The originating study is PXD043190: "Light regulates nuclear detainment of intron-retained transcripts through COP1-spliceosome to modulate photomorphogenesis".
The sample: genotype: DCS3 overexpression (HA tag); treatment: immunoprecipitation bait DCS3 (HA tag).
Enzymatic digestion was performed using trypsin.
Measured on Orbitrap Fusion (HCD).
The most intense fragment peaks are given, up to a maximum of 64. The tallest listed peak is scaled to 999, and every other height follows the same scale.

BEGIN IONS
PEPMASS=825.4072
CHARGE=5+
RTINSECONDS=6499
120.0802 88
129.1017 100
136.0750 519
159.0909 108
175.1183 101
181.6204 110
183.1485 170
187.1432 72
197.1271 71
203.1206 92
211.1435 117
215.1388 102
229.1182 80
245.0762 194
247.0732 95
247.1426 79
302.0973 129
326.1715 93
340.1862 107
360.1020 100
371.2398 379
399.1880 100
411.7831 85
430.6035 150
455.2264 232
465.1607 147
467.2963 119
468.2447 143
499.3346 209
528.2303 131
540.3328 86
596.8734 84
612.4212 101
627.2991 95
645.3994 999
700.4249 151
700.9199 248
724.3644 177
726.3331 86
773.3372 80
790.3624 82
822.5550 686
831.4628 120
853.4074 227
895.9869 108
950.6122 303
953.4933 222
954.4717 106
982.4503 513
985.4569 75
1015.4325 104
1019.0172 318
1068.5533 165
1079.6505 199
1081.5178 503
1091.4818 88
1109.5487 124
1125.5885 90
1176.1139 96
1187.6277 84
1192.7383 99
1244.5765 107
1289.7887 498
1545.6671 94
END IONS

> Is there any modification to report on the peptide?
None.

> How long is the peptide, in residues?
Residue count: 35.

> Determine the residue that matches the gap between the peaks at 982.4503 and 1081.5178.
The spacing of 99.0675 matches valine (V), whose residue mass is 99.0684.

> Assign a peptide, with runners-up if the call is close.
{"KYYPTAEEVYGEDVETLVMDEDEQPLEQPIIKPVR": "99%"}

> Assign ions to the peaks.
ion	m/z
y1	175.1183
y3	371.2398
y4	499.3346
y5	612.4212
y7	822.5550
y7 2+	411.7831
y8	950.6122
y9	1079.6505
y9 2+	540.3328
y10	1192.7383
y10 2+	596.8734
y11	1289.7887
y11 2+	645.3994
y11 3+	430.6035
y14 2+	831.4628
y15 2+	895.9869
y16 2+	953.4933
y17 2+	1019.0172
y18 2+	1068.5533
b3	455.2264
b6	724.3644
b7	853.4074
b8	982.4503
b9	1081.5178
b10	1244.5765
b13	1545.6671
b13 2+	773.3372
y8-NH3 2+	467.2963
y12-H2O 2+	700.4249
y12-NH3 2+	700.9199
b17-H2O 2+	985.4569
internal-PL-CO	183.1485
internal-TL-CO	187.1432
internal-PV	197.1271
internal-PL	211.1435
internal-TL	215.1388
internal-EV	229.1182
internal-ED	245.0762
internal-MD	247.0732
internal-GED	302.0973
internal-PLE	340.1862
internal-DED	360.1020
internal-PTAE	399.1880
internal-YGED	465.1607
internal-EQPL	468.2447
internal-PTAEE	528.2303
internal-PTAEEV	627.2991
imm(Y)	136.0750

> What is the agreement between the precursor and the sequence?
Error -0.8 ppm vs. calculated m/z 825.4079.

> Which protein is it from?
110 kDa U5 small nuclear ribonucleoprotein component CLO (CLO, Q9LNC5), residues 74 to 108; it is shared, with other genes numbering 4.

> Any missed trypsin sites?
1; cleavage was missed after K1.

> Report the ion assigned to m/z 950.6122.
The signal at m/z 950.6122 is annotated y8: the last 8 residues (QPIIKPVR), charge 1+.